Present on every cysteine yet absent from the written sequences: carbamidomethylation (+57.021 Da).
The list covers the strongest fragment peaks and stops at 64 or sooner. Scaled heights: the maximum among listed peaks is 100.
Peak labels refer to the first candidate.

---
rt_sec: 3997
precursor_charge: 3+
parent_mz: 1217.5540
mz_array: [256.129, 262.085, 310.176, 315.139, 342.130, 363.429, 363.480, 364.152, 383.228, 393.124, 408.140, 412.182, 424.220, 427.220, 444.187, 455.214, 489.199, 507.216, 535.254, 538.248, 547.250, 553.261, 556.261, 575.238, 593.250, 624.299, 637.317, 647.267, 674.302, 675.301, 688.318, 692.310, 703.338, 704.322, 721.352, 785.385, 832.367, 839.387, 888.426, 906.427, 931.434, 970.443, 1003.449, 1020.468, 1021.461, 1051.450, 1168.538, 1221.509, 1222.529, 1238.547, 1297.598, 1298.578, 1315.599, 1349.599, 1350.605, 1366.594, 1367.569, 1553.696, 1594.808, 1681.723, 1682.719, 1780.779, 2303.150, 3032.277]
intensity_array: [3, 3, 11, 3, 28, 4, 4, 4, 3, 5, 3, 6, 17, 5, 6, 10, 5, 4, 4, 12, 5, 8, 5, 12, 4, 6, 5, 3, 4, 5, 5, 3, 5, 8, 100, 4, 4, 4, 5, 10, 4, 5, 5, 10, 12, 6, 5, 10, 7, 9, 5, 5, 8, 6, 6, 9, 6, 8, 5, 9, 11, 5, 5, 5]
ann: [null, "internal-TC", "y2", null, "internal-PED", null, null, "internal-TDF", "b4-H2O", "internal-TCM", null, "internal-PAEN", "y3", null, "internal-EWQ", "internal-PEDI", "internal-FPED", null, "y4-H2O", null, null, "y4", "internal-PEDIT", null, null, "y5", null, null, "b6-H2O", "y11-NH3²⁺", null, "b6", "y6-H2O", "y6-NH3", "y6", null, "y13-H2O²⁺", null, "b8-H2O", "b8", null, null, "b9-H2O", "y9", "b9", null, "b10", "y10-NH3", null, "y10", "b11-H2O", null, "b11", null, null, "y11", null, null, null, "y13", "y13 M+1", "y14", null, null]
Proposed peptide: VSLTCMITDFFPEDITVEWQW[Dioxidation]NGQPAENYK [90%]
Mods: dioxidation on W21
Chemical formula: C164H236N38O53S2
Monoisotopic mass: 3649.6381 Da
Bond coverage: 15 of 29
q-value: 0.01
Precursor neutral mass: 3649.640 Da

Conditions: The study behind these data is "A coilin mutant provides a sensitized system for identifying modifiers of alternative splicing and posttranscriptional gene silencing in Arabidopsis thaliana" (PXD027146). Species of origin: Arabidopsis thaliana. Digestion protease: trypsin. Note that the data were acquired on Q Exactive with HCD fragmentation.